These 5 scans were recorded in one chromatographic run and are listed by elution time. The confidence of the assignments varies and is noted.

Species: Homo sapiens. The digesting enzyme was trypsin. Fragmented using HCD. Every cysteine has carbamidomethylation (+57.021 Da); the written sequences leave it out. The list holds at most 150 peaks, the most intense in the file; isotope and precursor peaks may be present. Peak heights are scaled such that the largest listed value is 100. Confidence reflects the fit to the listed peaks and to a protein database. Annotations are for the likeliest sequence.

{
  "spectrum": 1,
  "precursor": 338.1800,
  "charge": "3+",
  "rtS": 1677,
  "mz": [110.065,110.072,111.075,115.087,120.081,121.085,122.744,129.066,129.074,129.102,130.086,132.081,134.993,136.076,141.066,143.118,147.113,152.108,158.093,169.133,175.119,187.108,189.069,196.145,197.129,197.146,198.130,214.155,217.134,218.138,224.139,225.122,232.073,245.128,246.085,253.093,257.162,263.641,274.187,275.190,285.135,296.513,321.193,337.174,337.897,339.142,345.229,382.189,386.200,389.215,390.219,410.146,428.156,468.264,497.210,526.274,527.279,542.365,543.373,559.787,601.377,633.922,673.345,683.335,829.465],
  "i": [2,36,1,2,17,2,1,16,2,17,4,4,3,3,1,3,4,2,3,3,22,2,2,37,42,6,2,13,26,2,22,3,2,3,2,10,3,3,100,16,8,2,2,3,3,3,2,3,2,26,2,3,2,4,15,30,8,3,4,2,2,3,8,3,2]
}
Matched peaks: y1 +R at 175.119, y2 +V at 274.187, y3 +D at 389.215, y4 +H at 526.274, y4(2+) at 263.641, y5 +F at 673.345, y1-NH3 at 158.093, y2-NH3 at 257.162, b2-H2O at 224.139, b2-NH3 at 225.122, b3-H2O at 321.193, b4-H2O at 468.264, a2 at 214.155, int PF-CO at 217.134, int PF at 245.128, int HD at 253.093, int FH at 285.135, int PFH at 382.189, immonium H at 110.072, immonium F at 120.081, immonium H 13C at 111.075, immonium F 13C at 121.085, int PF-CO 13C at 218.138, y2 13C at 275.190, y3 13C at 390.219, y4 13C at 527.279
Leading candidate: QIPFHDVR with an M+1 precursor
Confidence in the match: 90%
Formula: C46H70N14O12; Protein match: Fragile X messenger ribonucleoprotein 1 (FMR1, Q06787); Measured neutral mass: 1011.518 Da (M+1 peak); Stretches of unproven order: Q1-P3

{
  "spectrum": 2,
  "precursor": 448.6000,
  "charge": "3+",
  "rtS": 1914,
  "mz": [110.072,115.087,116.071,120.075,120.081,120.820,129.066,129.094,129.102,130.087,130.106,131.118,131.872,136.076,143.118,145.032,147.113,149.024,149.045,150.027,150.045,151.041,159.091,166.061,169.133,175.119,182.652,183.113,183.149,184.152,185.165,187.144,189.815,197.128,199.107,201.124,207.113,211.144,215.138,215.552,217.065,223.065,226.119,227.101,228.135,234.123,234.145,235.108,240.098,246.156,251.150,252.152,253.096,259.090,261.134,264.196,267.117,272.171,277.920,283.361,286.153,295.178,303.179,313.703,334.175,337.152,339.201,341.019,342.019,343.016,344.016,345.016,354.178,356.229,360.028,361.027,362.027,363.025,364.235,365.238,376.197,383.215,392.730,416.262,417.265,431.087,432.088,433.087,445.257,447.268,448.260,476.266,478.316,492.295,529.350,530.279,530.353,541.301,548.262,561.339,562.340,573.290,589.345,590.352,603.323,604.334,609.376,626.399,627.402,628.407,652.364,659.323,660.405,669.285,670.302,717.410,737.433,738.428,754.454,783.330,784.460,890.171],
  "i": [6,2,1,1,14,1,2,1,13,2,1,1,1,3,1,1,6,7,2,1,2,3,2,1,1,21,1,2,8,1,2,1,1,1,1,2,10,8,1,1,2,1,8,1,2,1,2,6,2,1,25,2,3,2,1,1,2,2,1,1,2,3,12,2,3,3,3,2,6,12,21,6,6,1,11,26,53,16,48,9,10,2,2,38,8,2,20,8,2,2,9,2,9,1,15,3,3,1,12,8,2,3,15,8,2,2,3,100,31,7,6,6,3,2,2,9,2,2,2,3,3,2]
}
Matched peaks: y1 +R at 175.119, y2 +Q at 303.179, y3 +L at 416.262, y4 +L at 529.350, y5 +P at 626.399, y5(2+) at 313.703, y6 +Q at 754.454, b2 +LH at 251.150, b3 +L at 364.235, b5 +PQ at 589.345, b5(2+) at 295.178, b6 +Q at 717.410, y2-NH3 at 286.153, y5-NH3 at 609.376, y6-NH3 at 737.433, int LP-CO at 183.149, int LP at 211.144, int PQ at 226.119, int LPQ at 339.201, int PQQ at 354.178, int HLPQ at 476.266, immonium H at 110.072, int LP-CO 13C at 184.152, b2 13C at 252.152, b3 13C at 365.238, y3 13C at 417.265, y4 13C at 530.353, b5 13C at 590.352, y5 13C at 627.402, y5 13C2 at 628.407
Leading candidate: LHLPQQPLLQR with an M+1 precursor
Confidence in the match: 90%
Formula: C61H103N19O15; Protein match: E3 ubiquitin-protein ligase TRIM41 (TRIM41, Q8WV44); Measured neutral mass: 1342.778 Da (M+1 peak); Stretches of unproven order: L1-H2, P4-Q5

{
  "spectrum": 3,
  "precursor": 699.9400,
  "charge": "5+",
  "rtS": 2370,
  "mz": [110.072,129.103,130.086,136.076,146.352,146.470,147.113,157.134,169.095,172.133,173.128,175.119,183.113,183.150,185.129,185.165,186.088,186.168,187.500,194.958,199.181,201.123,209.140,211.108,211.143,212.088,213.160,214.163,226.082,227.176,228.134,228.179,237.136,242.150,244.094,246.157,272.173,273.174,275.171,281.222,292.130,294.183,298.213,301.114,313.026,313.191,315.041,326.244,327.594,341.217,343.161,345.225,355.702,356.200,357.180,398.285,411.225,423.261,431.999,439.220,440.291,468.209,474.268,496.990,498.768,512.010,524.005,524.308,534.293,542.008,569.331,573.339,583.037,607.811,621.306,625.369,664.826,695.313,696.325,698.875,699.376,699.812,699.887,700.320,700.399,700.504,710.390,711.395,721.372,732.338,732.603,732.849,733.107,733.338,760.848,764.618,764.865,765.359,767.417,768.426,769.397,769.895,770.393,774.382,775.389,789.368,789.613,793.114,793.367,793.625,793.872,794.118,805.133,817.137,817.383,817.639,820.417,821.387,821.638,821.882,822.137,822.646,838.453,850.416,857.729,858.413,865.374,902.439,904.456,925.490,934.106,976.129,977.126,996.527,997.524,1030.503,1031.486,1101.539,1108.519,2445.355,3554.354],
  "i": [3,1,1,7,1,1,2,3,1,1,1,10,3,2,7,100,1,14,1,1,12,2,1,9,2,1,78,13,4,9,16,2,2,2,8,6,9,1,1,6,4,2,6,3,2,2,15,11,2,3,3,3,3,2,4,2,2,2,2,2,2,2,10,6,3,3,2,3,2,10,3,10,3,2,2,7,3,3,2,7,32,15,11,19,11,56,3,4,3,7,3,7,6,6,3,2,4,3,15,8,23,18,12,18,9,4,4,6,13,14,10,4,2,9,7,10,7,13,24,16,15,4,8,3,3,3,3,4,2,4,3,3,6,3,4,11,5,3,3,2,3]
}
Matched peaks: y1 +R at 175.119, y2 +A at 246.157, y3 +V at 345.225, y4 +E at 474.268, y5 +V at 573.339, y6 +H at 710.390, y6(2+) at 355.702, y7 +G at 767.417, y8 +A at 838.453, y9 +S at 925.490, y10 +A at 996.527, y10(2+) at 498.768, y15(2+) at 769.397, y24(3+) at 857.729, y28(3+) at 976.129, b2 +VL at 213.160, b3 +L at 326.244, b4 +N at 440.291, b5 +E at 569.331, b4-NH3 at 423.261, a2 at 185.165, int PL-CO at 183.150, int AN at 186.088, int LL-CO at 199.181, int HV-CO at 209.140, int PL at 211.143, int NE-H2O at 226.082, int LL at 227.176, int LN at 228.134, int HV at 237.136, int NE at 244.094, int NEG at 301.114, int LLN at 341.217, int LNE at 357.180, immonium H at 110.072, a2 13C at 186.168, b2 13C at 214.163, int LL 13C at 228.179, y6(2+) 13C at 356.200, y6 13C at 711.395, y7 13C at 768.426, y15(2+) 13C at 769.895, y15(2+) 13C2 at 770.393, y10 13C at 997.524
Leading candidate: VLLNEGANIEDHNENGHTPLMEAASAGHVEVAR with an M+1 precursor
Confidence in the match: 40%
Other possibilities: VLLNEGANIEDHNEN(deam)GHTPLMEAASAGHVEVAR [35%]; VLLNEGAN(deam)IEDHNENGHTPLMEAASAGHVEVAR [5%]; VLLNEGANIEDHN(deam)ENGHTPLMEAASAGHVEVAR [5%]
Protein match: Ankyrin repeat and KH domain-containing protein 1 (ANKHD1, Q8IWZ3); Measured neutral mass: 3494.664 Da (M+1 peak)

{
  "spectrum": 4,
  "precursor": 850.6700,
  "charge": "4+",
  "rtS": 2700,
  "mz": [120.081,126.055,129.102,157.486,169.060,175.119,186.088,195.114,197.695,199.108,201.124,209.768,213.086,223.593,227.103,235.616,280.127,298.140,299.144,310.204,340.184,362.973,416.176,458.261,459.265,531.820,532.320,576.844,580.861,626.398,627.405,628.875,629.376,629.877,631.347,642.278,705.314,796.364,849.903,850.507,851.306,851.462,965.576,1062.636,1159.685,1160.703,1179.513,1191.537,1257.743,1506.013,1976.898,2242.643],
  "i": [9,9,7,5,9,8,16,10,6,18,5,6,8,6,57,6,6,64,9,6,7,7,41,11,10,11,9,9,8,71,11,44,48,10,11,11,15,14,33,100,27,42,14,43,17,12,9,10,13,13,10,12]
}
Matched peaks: y1 +R at 175.119, y6 at 626.398, y9 +PLE at 965.576, y10 +P at 1062.636, y10(2+) at 531.820, y11 +P at 1159.685, y12(2+) +P at 628.875, b2 +NA at 186.088, b4 +ET at 416.176, b6 +PE at 642.278, b2-NH3 at 169.060, int PEA-H2O at 280.127, int PEA at 298.140, int PPPPLE at 631.347, int PEA 13C at 299.144, y10(2+) 13C at 532.320, y6 13C at 627.405, y12(2+) 13C at 629.376, y12(2+) 13C2 at 629.877
Leading candidate: NAETPEATTQQETDTDLPEAPPPPLEPAVIAR with an M+1 precursor
Confidence in the match: 80%
Measured neutral mass: 3398.651 Da (M+1 peak)

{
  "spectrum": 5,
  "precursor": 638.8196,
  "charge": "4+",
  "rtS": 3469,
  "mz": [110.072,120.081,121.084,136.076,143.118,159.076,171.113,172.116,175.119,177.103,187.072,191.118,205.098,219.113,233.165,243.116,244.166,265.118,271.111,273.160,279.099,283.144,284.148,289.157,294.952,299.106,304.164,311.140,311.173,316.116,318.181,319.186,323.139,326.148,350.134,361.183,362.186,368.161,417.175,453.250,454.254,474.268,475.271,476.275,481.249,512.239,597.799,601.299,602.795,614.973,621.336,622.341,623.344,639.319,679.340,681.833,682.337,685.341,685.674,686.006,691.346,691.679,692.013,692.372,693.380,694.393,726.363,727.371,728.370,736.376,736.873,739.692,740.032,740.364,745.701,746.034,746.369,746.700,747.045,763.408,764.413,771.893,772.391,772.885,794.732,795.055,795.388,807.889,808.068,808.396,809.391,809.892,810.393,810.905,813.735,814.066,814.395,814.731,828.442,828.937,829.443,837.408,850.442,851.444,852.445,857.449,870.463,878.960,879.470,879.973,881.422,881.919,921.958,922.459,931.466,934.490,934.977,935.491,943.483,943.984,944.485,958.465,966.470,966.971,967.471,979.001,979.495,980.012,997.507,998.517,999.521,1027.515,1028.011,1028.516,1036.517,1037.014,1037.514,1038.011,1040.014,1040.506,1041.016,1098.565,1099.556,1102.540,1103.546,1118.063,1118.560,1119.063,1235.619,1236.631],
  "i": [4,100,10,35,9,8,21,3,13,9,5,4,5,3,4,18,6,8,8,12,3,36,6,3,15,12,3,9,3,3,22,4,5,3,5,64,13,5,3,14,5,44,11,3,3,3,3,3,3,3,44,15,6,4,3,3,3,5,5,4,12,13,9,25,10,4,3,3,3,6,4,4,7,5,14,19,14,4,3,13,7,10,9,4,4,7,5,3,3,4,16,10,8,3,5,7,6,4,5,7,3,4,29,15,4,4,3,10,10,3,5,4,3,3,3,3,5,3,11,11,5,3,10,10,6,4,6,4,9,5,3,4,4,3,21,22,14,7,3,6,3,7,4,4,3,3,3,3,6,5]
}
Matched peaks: y1 +R at 175.119, y2 +E at 304.164, y3 +G at 361.183, y4 +L at 474.268, y5 +F at 621.336, y5(2+) at 311.173, y6 +A at 692.372, y7 +A at 763.408, y8 +S at 850.442, y9 +F at 997.507, y10 +T at 1098.565, y11 +H at 1235.619, y13(2+) +HV at 736.376, y14(2+) +A at 771.893, y15(2+) +L at 828.442, y16(2+) +T at 878.960, y17(2+) +E at 943.483, y18(2+) +A at 979.001, y19(2+) +N(deam) at 1036.517, y19(3+) at 691.346, y20(3+) +Y at 745.701, y21(3+) +F at 794.732, y22(3+) +G at 813.735, b2 +LG at 171.113, b3 +F at 318.181, b4 +Y at 481.249, b18(2+) at 966.470, b19(2+) +F at 1040.014, y13-H2O(2+) at 727.371, y17-NH3(2+) at 934.977, y19-H2O(2+) at 1027.515, a2 at 143.118, a4 at 453.250, int SA at 159.076, int GF-CO at 177.103, int N(deam)A at 187.072, int AF-CO at 191.118, int GF at 205.098, int AF at 219.113, int YN(deam) at 279.099, int FY-CO at 283.144, int FY at 311.140, int N(deam)AE at 316.116, int YN(deam)A at 350.134, int GFY at 368.161, immonium H at 110.072, immonium F at 120.081, immonium Y at 136.076, immonium F 13C at 121.084, b2 13C at 172.116, int FY-CO 13C at 284.148, b3 13C at 319.186, y3 13C at 362.186, a4 13C at 454.254, y4 13C at 475.271, y4 13C2 at 476.275, y5 13C at 622.341, y5 13C2 at 623.344, y19(3+) 13C at 691.679, y19(3+) 13C2 at 692.013, y6 13C at 693.380, y13(2+) 13C at 736.873, y20(3+) 13C at 746.034, y20(3+) 13C2 at 746.369, y20(3+) 13C3 at 746.700, y7 13C at 764.413, y14(2+) 13C at 772.391, y22(3+) 13C at 814.066, y22(3+) 13C2 at 814.395, y22(3+) 13C3 at 814.731, y15(2+) 13C at 828.937, y15(2+) 13C2 at 829.443, y8 13C at 851.444, y8 13C2 at 852.445, y17(2+) 13C at 943.984, y17(2+) 13C2 at 944.485, b18(2+) 13C at 966.971, b18(2+) 13C2 at 967.471, y18(2+) 13C at 979.495, y9 13C at 998.517, y9 13C2 at 999.521, y19-H2O(2+) 13C at 1028.011, y19-H2O(2+) 13C2 at 1028.516, y19(2+) 13C at 1037.014, y19(2+) 13C2 at 1037.514, y19(2+) 13C3 at 1038.011, b19(2+) 13C at 1040.506, b19(2+) 13C2 at 1041.016, y11 13C at 1236.631
Leading candidate: LGFYN(deam)AETLAHVHTFSAAFLGER
Confidence in the match: 99%
Formula: C118H170N30O34; Error: -0.1 ppm; Protein match: E3 ubiquitin-protein ligase TRIM41 (TRIM41, Q8WV44); Measured neutral mass: 2551.249 Da; Stretches of unproven order: H11-V12